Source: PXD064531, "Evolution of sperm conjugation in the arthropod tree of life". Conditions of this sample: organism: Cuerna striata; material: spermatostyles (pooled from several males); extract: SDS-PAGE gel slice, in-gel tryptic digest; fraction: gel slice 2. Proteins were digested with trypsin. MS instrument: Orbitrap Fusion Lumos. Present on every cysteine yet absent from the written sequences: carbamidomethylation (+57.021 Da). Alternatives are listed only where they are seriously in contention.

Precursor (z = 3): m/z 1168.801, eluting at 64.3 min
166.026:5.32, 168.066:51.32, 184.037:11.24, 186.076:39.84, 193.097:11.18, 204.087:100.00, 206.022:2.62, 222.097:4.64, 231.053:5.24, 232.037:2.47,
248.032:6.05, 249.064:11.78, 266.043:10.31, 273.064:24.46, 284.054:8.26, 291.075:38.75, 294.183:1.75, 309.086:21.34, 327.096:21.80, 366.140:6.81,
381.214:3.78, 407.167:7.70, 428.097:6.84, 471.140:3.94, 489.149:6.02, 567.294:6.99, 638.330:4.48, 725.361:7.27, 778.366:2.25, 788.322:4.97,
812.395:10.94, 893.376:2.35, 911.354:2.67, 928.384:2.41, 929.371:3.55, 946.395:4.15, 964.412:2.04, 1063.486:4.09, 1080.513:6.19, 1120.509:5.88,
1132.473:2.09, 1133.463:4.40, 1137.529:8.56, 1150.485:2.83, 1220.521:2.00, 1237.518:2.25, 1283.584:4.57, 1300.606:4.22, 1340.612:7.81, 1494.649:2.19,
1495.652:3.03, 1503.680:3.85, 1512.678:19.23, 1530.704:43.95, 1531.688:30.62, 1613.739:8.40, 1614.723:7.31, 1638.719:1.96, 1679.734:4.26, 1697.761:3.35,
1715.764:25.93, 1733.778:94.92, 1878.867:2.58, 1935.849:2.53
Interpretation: ETYGPGNSSAWSFK, glycosylated (about 1972 Da of glycan, composition uncertain), taking the precursor as the M+2 isotope peak
Estimated confidence: 0.90
Explained peaks:
- ox HexNAc-2H2O, 168.066
- ox HexNAc-H2O, 186.076
- ox HexNAc, 204.087
- y2, 294.183
- ox HexHexNAc, 366.140
- y3, 381.214
- y4, 567.294
- y5, 638.330
- y6, 725.361
- b8-H2O, 788.322
- y7, 812.395
- b9, 893.376
- b10-H2O, 946.395
- b10, 964.412
- y10-NH3, 1063.486
- y10, 1080.513
- y11-NH3, 1120.509
- b11-H2O, 1132.473
- b11-NH3, 1133.463
- y11, 1137.529
- b11, 1150.485
- b12, 1237.518
- y12-NH3, 1283.584
- y12, 1300.606
- Y0, 1530.704
- Y1, 1733.778